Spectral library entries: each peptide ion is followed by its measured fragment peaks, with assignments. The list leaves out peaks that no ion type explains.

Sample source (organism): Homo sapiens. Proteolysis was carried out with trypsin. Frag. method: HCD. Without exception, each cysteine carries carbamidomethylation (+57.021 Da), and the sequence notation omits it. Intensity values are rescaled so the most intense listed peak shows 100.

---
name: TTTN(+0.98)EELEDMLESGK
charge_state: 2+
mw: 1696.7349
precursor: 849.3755
mass_to_charge: [102.055,129.102,130.086,147.112,175.107,185.092,203.102,204.134,217.081,243.133,245.076,259.092,286.139,291.165,328.112,346.123,402.199,419.176,420.208,533.293,664.331,779.357,890.391,908.400,1021.486,1150.528,1279.568,1394.594,1495.638]
I: [19,34,93,26,88,80,71,31,50,21,31,16,38,100,19,23,32,16,62,40,42,56,17,71,65,41,16,20,16]
ann: ["imm. E","y(1)-H2O","y(1)-NH3","y(1)","a(2)","b(2)-H2O","b(2)","y(2)","internal TN(+0.98)","internal EL","internal N(+0.98)E","internal EE","b(3)-H2O","y(3)","internal TN(+0.98)E-H2O","internal TN(+0.98)E","y(4)-H2O","b(4)","y(4)","y(5)","y(6)","y(7)","y(8)-H2O","y(8)","y(9)","y(10)","y(11)","y(12)","y(13)"]
Match probability: 99%